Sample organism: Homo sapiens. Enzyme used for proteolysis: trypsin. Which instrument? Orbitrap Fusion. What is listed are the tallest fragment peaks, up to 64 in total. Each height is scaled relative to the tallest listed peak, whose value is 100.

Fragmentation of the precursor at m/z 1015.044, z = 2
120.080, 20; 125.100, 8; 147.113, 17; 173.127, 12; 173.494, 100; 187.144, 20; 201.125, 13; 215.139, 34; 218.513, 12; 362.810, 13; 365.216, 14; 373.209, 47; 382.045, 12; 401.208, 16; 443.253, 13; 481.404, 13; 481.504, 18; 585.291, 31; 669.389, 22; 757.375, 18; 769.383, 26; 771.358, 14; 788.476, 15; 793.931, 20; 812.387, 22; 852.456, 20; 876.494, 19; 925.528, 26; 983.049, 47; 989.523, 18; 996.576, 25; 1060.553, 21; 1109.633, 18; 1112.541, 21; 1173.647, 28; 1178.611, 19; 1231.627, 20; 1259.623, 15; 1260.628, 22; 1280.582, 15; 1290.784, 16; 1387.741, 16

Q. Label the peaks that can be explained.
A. [(147.113, "y1"), (365.216, "y3"), (852.456, "y7"), (989.523, "y8"), (1060.553, "y9"), (1173.647, "y10"), (1387.741, "y12"), (793.931, "y14++"), (215.139, "b2"), (443.253, "b4"), (757.375, "b7"), (925.528, "y8-CH4SO"), (187.144, "a2"), (983.049, "parent-CH4SO++"), (120.080, "imm(F)")]

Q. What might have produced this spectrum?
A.
1) ITLDAQDVLAHLVQM(+15.99)AFK (prob. 0.99)

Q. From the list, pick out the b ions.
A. b2, b4 and b7.

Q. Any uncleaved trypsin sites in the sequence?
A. None.

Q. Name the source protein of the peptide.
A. Afadin (AFDN, P55196), residues 711 to 728.

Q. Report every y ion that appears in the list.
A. y1, y3, y7, y8, y9, y10, y12 and y14.